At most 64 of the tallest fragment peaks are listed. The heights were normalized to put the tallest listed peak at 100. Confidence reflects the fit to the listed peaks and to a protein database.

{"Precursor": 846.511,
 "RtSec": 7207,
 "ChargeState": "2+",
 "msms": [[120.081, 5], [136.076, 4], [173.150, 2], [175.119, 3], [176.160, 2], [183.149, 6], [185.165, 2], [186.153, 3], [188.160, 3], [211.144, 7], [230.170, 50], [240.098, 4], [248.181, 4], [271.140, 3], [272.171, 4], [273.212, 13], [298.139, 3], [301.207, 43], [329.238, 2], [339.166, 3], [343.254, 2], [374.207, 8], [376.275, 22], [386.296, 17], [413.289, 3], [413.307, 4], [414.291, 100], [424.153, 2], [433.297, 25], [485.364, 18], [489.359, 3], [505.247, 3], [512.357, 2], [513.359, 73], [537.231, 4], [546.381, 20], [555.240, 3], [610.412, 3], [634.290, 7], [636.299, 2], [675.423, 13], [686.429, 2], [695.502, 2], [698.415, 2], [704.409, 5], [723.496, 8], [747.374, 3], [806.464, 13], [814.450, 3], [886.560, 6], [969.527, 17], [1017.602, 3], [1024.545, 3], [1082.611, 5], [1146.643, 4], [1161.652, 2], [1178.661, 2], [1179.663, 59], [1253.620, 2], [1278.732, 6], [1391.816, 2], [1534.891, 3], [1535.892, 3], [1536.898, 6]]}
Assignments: 376.275 y1 +K(+229.16) | 433.297 y2 +G | 546.381 y3 +L | 675.423 y4 +E | 806.464 y5 +M | 969.527 y6 +Y | 1082.611 y7 +I | 1179.663 y8 +P | 1278.732 y9 +V | 1391.816 y10 +L | 301.207 b1 +(+229.16)-A | 414.291 b2 +L | 513.359 b3 +V | 610.412 b4 +P | 723.496 b5 +I | 886.560 b6 +Y | 1017.602 b7 +M | 1146.643 b8 +E | 1161.652 y8-H2O | 273.212 a1 | 386.296 a2 | 485.364 a3 | 695.502 a5 | 183.149 int(PI-CO) | 211.144 int(PI) | 374.207 int(PIY) | 424.153 int(YME) | 505.247 int(PIYM) | 634.290 int(PIYME) | 747.374 int(PIYMEL) | 136.076 imm(Y) | 230.170 whole tag
Best candidate: (+229.16)-ALVPIYMELGK(+229.16)
Match confidence: very high, 99%
Lower-ranked matches: none
PTMs: a TMT 6/10/11-plex tag on the N-terminus and a TMT 6/10/11-plex tag on K11
Molecular formula: C74[13C]8H136N14[15N]2O19S
Monoisotopic mass: 1691.0097 Da
Intensity explained: 85%
Cleavages seen: 10 of 10
Neutral mass: 1691.007 Da
Order not fixed by the main ion series: none

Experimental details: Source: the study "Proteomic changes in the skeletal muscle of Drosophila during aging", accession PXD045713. Sample source (organism): Drosophila melanogaster. Sample details: run type: fraction series; strain: w1118; material: thorax (skeletal muscle), male; mixed conditions: age 1 week and 8 weeks; fraction: 13. The proteins underwent trypsin digestion. The instrument was Orbitrap Fusion, and the fragmentation method was HCD.